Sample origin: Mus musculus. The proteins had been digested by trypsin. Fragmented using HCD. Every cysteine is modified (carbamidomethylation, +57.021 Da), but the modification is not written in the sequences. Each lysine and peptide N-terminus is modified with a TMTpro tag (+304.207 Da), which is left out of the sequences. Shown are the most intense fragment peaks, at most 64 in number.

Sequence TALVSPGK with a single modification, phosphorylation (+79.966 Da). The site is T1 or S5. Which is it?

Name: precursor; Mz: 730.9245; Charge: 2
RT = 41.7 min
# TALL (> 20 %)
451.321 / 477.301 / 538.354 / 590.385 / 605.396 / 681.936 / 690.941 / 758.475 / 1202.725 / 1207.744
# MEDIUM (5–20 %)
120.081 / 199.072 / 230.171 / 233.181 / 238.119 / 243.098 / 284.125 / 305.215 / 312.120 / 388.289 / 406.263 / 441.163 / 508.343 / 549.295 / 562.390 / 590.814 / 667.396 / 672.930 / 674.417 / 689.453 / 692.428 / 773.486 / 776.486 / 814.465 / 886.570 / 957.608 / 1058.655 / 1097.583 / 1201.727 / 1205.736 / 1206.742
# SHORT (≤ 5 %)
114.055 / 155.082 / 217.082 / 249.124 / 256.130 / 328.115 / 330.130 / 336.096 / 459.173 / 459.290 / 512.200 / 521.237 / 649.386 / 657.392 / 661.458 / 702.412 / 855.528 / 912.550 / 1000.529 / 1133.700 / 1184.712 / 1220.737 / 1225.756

b2 at 477.301, b3 at 590.385 and b4 at 689.453 will fit S5 but will not fit T1. The modification is on S5: TALVS(ph)PGK.

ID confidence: 99%
Ions assigned:
451.321	y1
508.343	y2
605.396	y3
406.263	b1
477.301	b2
590.385	b3
689.453	b4
674.417	y4-H3PO4
773.486	y5-H3PO4
886.570	y6-H3PO4
957.608	y7-H3PO4
459.290	b2-H2O
758.475	b5-H3PO4
855.528	b6-H3PO4
912.550	b7-H3PO4
562.390	a3
661.458	a4
681.936	parent-H3PO4(2+)
155.082	int(PG)
305.215	intact tag